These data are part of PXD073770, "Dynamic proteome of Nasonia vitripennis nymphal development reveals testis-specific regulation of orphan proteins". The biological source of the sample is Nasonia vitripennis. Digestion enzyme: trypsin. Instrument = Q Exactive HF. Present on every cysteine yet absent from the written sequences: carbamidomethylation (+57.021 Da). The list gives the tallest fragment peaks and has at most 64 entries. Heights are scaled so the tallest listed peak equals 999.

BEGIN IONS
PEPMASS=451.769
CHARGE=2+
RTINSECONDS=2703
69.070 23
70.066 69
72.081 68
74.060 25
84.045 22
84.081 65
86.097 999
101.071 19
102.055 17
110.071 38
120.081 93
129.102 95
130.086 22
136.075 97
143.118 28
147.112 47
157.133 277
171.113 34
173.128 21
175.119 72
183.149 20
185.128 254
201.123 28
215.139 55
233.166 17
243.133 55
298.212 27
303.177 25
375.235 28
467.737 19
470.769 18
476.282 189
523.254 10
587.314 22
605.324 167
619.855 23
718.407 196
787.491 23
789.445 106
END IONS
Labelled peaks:
| m/z | ion |
|---|---|
| 175.119 | y1 |
| 375.235 | y3 |
| 476.282 | y4 |
| 605.324 | y5 |
| 718.407 | y6 |
| 789.445 | y7 |
| 185.128 | b2 |
| 298.212 | b3 |
| 587.314 | y5-H2O |
| 157.133 | a2 |
| 173.128 | SL-CO internal |
| 201.123 | SL internal |
| 215.139 | LE-CO internal |
| 243.133 | LE internal |
| 74.060 | immonium T |
| 84.045 | immonium E-H2O |
| 86.097 | immonium L/I |
| 102.055 | immonium E |
Suggested sequence: IALETSLR (confident)
Modifications: none
Molecular formula: C39H71N11O13
Intensity explained: 75%
Backbone bonds with an ion: 6 of 7
From protein: RuvB-like helicase (100122898, A0A7M7H228)
Protein's organism: Nasonia vitripennis
Observed mass: 901.523 Da
Residues the ladder does not order: S6-L7